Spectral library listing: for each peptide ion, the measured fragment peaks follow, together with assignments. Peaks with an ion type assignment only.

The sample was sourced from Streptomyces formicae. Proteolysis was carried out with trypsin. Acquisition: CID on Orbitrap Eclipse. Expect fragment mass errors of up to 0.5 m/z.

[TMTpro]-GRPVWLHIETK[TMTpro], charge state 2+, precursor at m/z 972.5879
451.34: 91 "y1+"
518.35: 85 "b2+"
552.36: 97 "y2+"
681.35: 99 "y3+"
682.44: 51 "y3+ isotope"
697.46: 47 "b4-NH3+"
791.98: 31 "y10++"
794.44: 48 "y4+"
1013.62: 35 "b6+"
1044.52: 28 "y6+"
1150.68: 40 "b7+"
1263.74: 77 "b8+"
1392.83: 100 "b9+"
1426.70: 41 "y9+"
Certainty: confident, 99%

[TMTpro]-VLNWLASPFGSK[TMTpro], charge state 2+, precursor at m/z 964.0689
404.34: 23 "b1+"
595.38: 18 "y3+"
631.46: 23 "b3+"
789.47: 10 "a4+"
817.48: 55 "b4+"
818.30: 10 "b4+ isotope"
839.51: 100 "y5+"
926.54: 65 "y6+"
930.48: 49 "b5+"
997.63: 51 "y7+"
1001.59: 63 "b6+"
1088.71: 60 "b7+"
1089.57: 14 "b7+ isotope"
1110.69: 42 "y8+"
1296.70: 26 "y9+"
1332.76: 28 "b9+"
1410.71: 20 "y10+"
1476.92: 13 "b11+"
1523.86: 20 "y11+"
Certainty: confident, 99%

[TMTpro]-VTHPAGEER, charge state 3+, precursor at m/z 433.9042
175.04: 6 "y1+"
304.14: 18 "y2+"
321.67: 23 "b3++"
329.64: 100 "y6++"
404.25: 5 "b1+"
405.67: 16 "b5++"
416.16: 12 "y3-NH3+"
425.20: 16 "b6-H2O++"
428.22: 11 "parent-H2O+++"
490.20: 20 "y4+"
491.06: 4 "y4+ isotope"
498.72: 20 "b7++"
505.27: 22 "b2+"
561.27: 10 "y5+"
562.33: 4 "y5+ isotope"
563.52: 19 "b8++"
624.36: 5 "b3-H2O+"
642.39: 46 "b3+"
643.32: 10 "b3+ isotope"
658.35: 45 "y6+"
659.31: 14 "y6+ isotope"
Certainty: confident, 99%

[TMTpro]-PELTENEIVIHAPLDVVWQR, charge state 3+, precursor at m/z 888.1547
559.27: 41 "y14+++ or b7++"
610.82: 9 "y10++"
644.36: 12 "b3+"
667.77: 11 "y11++ or y17-H2O+++"
687.38: 21 "y5+"
790.91: 42 "b11++"
825.90: 47 "b12++"
874.49: 17 "b5+ or b13++"
988.96: 19 "b15++"
1012.54: 100 "y8+"
1029.54: 16 "b16-NH3++ or b16-H2O++"
1083.59: 55 "y9+"
1084.60: 43 "y9+ isotope"
1087.98: 14 "b17++"
1117.59: 26 "b7+"
1118.47: 12 "b7+ isotope"
1220.64: 38 "y10+"
1230.55: 21 "b8+"
1235.61: 10 "b19-H2O++"
1329.72: 25 "b9+"
1330.78: 14 "b9+ isotope"
1333.67: 14 "y11+"
1442.78: 29 "b10+"
1443.80: 32 "b10+ isotope"
Certainty: confident, 99%

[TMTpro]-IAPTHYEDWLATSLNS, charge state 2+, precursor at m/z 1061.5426
418.37: 9 "b1+"
489.34: 11 "b2+"
521.24: 4 "y5+"
574.29: 4 "y6-H2O+"
592.32: 6 "y6+"
616.36: 26 "b8++"
687.46: 11 "b4+"
705.35: 3 "y7+"
709.39: 38 "b9++ or y12-H2O++"
765.90: 62 "b10++"
801.46: 100 "b11++"
824.46: 11 "b5+"
851.95: 50 "b12++"
873.43: 4 "y8-H2O+"
891.47: 8 "y8+"
895.50: 15 "b13++"
987.53: 10 "b6+"
1008.98: 86 "b15++"
1116.58: 12 "b7+"
1231.61: 29 "b8+"
1232.67: 4 "b8+ isotope"
1417.71: 29 "b9+"
1530.74: 62 "b10+"
1531.71: 6 "b10+ isotope"
1601.81: 37 "b11+"
1633.69: 9 "y14+"
1684.81: 3 "b12-H2O+"
1702.83: 4 "b12+"
1704.75: 10 "y15+"
Certainty: confident, 99%

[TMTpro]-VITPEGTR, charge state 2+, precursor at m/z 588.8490
333.22: 61 "y3+"
376.26: 19 "a1+"
404.30: 67 "b1+"
517.35: 32 "b2+"
579.86: 88 "parent-H2O++"
618.44: 48 "b3+"
660.29: 19 "y6+"
773.44: 75 "y7+"
774.38: 9 "y7+ isotope"
844.52: 100 "b5+"
845.33: 8 "b5+ isotope"
901.51: 10 "b6+"
1002.59: 16 "b7+"
Certainty: confident, 99%